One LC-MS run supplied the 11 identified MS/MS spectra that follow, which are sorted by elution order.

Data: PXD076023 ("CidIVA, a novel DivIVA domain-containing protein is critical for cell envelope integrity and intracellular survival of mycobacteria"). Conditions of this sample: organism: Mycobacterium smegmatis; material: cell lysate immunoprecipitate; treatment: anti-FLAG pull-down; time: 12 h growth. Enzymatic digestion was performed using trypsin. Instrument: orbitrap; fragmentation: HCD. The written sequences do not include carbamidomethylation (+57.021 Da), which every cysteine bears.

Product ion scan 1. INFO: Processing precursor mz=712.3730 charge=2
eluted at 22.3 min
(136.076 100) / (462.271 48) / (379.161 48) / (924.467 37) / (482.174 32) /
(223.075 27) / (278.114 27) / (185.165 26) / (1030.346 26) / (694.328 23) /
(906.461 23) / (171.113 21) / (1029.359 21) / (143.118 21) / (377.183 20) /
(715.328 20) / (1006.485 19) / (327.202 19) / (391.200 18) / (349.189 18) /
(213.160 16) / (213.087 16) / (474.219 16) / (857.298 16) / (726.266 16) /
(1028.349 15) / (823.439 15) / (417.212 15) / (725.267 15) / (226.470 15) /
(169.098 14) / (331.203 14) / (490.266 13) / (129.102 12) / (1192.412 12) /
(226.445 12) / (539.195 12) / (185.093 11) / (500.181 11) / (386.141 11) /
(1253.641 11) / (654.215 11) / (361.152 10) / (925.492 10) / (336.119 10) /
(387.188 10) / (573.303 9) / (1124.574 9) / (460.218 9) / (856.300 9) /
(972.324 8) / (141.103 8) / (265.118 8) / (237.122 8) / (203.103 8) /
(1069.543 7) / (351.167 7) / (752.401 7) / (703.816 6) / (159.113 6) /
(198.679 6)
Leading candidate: AVESITAEEHPLK
ID confidence: 0.90
Cleavages seen: 6 of 12; Order not fixed by the main ion series: A1-V2, E8-K13
What each peak is: 129.102: y1-H2O, 143.118: a2, 171.113: b2, 387.188: b4, 752.401: y6, 823.439: y7, 906.461: y8-H2O, 924.467: y8, 1124.574: y10, 1253.641: y11

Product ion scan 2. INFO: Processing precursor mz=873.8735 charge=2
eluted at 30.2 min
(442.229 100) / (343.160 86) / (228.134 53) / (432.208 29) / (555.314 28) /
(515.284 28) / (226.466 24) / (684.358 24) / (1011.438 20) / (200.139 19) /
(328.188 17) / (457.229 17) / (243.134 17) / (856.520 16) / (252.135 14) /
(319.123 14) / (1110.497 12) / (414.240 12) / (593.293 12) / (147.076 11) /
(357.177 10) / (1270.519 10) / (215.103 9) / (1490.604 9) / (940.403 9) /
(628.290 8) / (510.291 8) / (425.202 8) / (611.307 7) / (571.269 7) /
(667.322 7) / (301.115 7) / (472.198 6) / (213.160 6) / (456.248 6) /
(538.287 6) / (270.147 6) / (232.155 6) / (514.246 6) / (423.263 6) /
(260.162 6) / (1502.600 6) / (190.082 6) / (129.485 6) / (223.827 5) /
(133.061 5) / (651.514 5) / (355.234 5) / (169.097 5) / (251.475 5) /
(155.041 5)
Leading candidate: AGGAGYCVADESTDAFR
ID confidence: 0.90
Cleavages seen: 5 of 16; Order not fixed by the main ion series: A1-A4, G5-Y6, D10-R17
What each peak is: 940.403: y8, 1011.438: y9, 1110.497: y10, 1270.519: y11, 1490.604: y13

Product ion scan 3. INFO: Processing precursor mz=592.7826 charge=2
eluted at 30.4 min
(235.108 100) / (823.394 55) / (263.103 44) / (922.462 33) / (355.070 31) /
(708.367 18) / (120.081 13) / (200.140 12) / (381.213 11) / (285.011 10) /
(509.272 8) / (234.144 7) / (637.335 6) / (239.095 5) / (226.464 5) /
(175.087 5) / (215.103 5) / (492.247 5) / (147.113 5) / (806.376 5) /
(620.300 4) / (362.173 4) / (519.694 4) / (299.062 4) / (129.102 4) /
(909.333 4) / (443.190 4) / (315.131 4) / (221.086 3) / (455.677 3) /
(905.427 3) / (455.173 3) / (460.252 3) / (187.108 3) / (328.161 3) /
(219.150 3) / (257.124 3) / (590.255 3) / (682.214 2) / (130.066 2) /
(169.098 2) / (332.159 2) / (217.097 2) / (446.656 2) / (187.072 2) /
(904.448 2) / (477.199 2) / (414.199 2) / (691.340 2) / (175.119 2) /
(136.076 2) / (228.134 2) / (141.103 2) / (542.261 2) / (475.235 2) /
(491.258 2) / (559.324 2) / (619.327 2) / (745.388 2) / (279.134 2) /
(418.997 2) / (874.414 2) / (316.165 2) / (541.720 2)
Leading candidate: DFVDAQQFSK
ID confidence: 0.99
Cleavages seen: 8 of 9; Order not fixed by the main ion series: D1-F2
What each peak is: 120.081: imm. F, 129.102: y1-H2O, 147.113: y1, 187.072: int. DA, 187.108: int. VD-CO, 215.103: int. VD, 234.144: y2, 235.108: a2, 257.124: int. QQ, 263.103: b2, 315.131: int. DAQ, 328.161: int. AQQ, 362.173: b3, 381.213: y3, 414.199: int. VDAQ, 443.190: int. DAQQ, 477.199: b4, 491.258: y4-H2O, 492.247: y4-NH3, 509.272: y4, 620.300: y5-NH3, 637.335: y5, 691.340: y6-NH3, 708.367: y6, 823.394: y7, 904.448: y8-H2O, 922.462: y8

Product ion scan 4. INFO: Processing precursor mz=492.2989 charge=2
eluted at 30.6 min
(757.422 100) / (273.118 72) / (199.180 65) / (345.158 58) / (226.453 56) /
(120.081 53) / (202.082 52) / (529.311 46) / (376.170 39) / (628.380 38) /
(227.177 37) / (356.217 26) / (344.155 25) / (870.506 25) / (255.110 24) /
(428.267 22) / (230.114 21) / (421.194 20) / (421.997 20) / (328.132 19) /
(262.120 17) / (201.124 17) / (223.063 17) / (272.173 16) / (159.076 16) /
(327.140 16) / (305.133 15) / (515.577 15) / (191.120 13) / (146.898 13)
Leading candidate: ILEVTGVPR
ID confidence: 0.99
Cleavages seen: 6 of 8; Order not fixed by the main ion series: G6-V7, P8-R9
What each peak is: 199.180: a2, 227.177: b2, 272.173: y2, 356.217: b3, 428.267: y4, 529.311: y5, 628.380: y6, 757.422: y7, 870.506: y8

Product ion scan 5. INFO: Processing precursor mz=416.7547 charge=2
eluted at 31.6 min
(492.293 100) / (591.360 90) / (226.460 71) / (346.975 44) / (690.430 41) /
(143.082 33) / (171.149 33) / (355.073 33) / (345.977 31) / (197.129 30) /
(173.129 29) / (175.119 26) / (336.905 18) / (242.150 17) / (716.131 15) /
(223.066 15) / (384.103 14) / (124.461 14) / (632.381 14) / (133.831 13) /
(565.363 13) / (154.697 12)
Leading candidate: AAVVGFIR
ID confidence: 0.98
Cleavages seen: 4 of 7; Order not fixed by the main ion series: G5-I7
What each peak is: 143.082: b2, 175.119: y1, 242.150: b3, 492.293: y4, 591.360: y5, 690.430: y6

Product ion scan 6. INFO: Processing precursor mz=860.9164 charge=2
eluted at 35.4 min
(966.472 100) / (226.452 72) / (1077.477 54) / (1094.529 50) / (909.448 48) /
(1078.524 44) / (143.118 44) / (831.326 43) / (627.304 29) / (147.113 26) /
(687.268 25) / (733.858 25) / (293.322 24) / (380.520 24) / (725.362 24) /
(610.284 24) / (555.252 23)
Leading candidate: GLANDGVQGPSVANYMK
ID confidence: 0.90
Cleavages seen: 6 of 16; Order not fixed by the main ion series: G1-V7, G9-P10, V12-A13, N14-M16
What each peak is: 143.118: a2, 147.113: y1, 555.252: y4, 610.284: b7-NH3, 627.304: b7, 725.362: y6, 909.448: b10, 966.472: y9, 1078.524: b12-NH3, 1094.529: y10

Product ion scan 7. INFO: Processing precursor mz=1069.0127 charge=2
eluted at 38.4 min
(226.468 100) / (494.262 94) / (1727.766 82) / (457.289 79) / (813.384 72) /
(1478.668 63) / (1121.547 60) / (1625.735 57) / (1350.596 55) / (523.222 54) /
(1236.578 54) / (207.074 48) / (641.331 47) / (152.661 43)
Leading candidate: [Gln->pyro-Glu]-QVTVTFQNDDGTYEVGRPK
ID confidence: 0.90
Cleavages seen: 6 of 18; Order not fixed by the main ion series: Q1-T5, D10-V15, G16-K19
What each peak is: 457.289: y4, 494.262: b5-H2O, 641.331: b6-H2O, 813.384: y14^2+, 1121.547: y10, 1236.578: y11, 1350.596: y12, 1478.668: y13, 1625.735: y14

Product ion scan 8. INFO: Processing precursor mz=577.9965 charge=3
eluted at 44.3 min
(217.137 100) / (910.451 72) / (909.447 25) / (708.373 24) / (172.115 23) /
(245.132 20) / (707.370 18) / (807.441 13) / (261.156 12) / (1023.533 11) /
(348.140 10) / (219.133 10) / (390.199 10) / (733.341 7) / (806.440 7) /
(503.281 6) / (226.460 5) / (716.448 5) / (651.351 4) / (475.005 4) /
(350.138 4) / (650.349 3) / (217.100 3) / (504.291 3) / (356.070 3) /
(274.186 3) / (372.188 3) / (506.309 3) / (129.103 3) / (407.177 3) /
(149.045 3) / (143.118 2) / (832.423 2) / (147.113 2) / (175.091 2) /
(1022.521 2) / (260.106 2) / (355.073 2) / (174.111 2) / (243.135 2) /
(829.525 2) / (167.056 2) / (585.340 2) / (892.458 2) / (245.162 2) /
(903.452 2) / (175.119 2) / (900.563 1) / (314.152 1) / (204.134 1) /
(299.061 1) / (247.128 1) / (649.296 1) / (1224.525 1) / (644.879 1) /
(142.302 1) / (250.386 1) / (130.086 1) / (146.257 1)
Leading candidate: LHLAAPILAVSEQDVR
ID confidence: 0.90
Cleavages seen: 7 of 15; Order not fixed by the main ion series: L1-A5, P6-I7, S11-D14
What each peak is: 175.119: y1, 274.186: y2, 372.188: y3-NH3, 506.309: b5, 585.340: b6-H2O, 716.448: b7, 733.341: y6, 829.525: b8, 832.423: y7, 900.563: b9, 903.452: y8

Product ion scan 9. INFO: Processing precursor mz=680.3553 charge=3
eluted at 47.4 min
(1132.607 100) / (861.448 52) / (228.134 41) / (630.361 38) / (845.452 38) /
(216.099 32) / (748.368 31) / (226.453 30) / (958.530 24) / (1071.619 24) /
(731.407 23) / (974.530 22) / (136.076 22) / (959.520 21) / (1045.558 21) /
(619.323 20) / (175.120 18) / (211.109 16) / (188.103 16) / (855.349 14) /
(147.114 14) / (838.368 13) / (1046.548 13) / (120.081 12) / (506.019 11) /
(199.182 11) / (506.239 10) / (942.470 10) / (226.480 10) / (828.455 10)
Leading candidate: NTYGTGNFLLLNTGTTPVR
ID confidence: 0.90
Cleavages seen: 7 of 18; Order not fixed by the main ion series: N1-T2, Y3-L9, G14-V18
What each peak is: 120.081: imm. F, 136.076: imm. Y, 175.120: y1, 188.103: a2, 216.099: b2, 228.134: y4-NH3^2+, 630.361: y6, 731.407: y7, 845.452: y8, 958.530: y9, 1071.619: y10
Apparently also in the isolation window: VQSALLEIMAER (2+, m/z 680.37): 506.239: y4, 619.323: y5, 748.368: y6, 861.448: y7, 1132.607: y10

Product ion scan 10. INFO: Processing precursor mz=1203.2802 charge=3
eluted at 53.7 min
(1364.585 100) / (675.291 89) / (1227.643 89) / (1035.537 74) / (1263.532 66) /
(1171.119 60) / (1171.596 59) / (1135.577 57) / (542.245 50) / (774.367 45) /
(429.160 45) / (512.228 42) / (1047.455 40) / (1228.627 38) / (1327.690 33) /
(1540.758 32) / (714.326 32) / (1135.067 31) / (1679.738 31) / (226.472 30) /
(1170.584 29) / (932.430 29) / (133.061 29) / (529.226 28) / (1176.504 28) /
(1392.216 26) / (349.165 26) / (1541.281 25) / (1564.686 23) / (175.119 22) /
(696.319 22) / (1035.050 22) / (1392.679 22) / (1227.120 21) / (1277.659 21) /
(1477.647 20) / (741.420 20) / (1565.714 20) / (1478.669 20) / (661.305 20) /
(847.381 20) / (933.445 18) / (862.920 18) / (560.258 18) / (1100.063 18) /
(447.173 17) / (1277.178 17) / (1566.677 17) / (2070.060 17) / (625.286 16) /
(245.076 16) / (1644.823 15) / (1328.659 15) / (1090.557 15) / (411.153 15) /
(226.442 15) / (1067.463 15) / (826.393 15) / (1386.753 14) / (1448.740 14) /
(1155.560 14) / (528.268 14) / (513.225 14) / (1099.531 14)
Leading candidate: LADNDPSLETVLAAEPDLVTSASAHTFTPAVVAER
ID confidence: 0.90
Cleavages seen: 10 of 34; Order not fixed by the main ion series: L1-D5, P6-L8, E9-V11, A14-E15, P16-V19, T20-A24, H25-T28, P29-E34
What each peak is: 175.119: y1, 529.226: b5, 741.420: y7, 826.393: b8, 1035.050: y20^2+, 1090.557: y21-H2O^2+, 1135.067: y22^2+, 1135.577: y22^2+ isotope, 1155.560: b11, 1170.584: y23^2+, 1227.120: y24^2+, 1227.643: y11, 1392.679: b14-H2O, 1644.823: y16

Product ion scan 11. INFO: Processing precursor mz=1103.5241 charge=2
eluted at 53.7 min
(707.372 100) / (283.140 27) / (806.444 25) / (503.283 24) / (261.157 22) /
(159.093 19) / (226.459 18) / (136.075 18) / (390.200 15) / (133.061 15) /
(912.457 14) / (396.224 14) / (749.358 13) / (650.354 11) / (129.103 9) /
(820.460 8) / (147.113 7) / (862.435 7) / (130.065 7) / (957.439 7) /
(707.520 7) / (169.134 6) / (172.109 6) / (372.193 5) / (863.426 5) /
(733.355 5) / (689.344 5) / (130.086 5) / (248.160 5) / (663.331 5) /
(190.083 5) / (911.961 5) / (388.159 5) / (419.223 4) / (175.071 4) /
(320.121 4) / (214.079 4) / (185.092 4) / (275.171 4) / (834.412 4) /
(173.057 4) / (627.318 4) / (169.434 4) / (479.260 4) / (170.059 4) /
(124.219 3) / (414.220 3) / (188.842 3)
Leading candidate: SYPGQITSNMFCLGFLEGGK
ID confidence: 0.90
Cleavages seen: 7 of 19; Order not fixed by the main ion series: S1-C12
What each peak is: 129.103: y1-H2O, 130.086: y1-NH3, 136.075: imm. Y, 147.113: y1, 261.157: y3, 283.140: int. PGQ, 372.193: y4-H2O, 390.200: y4, 396.224: int. PGQI, 503.283: y5, 650.354: y6, 707.372: y7, 820.460: y8